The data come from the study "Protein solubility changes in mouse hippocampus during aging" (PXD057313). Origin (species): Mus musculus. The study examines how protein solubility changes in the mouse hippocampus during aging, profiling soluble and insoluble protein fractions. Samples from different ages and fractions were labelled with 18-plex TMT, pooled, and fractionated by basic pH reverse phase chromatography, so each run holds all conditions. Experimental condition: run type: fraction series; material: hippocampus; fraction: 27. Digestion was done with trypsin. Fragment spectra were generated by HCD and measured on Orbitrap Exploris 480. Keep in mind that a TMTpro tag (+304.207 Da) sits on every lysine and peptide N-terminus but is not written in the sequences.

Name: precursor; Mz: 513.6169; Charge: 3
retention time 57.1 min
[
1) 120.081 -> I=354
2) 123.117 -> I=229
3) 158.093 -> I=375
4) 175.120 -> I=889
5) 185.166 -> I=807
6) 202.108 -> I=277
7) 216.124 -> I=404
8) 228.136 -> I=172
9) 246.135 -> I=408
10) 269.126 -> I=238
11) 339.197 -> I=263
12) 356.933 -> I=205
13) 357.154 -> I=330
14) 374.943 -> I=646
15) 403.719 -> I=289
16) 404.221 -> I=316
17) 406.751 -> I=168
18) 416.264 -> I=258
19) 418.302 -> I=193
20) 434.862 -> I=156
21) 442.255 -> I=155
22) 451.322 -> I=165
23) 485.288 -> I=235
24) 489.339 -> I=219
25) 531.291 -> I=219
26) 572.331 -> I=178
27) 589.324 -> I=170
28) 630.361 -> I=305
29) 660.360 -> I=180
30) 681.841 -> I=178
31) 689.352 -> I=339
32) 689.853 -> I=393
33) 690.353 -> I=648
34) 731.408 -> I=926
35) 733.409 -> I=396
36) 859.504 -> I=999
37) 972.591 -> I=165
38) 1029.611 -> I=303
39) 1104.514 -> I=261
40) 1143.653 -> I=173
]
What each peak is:
175.12 y1 +R
339.20 y5^2+
403.72 y6^2+ +E
418.30 b1 +L
489.34 b2 +A
733.41 b4 +ED
158.09 y1-NH3
442.26 y3-NH3
589.32 y4-NH3
660.36 y5-NH3
1104.51 y9-NH3
120.08 immonium F
Candidates:
  LAEDEAFQRR: 0.99
Precursor mass error: +7.5 ppm | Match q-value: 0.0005 | Protein's organism: Mus musculus | Neutral mass: 1537.829 Da | Residues the ladder does not order: E3-D4, A6-R9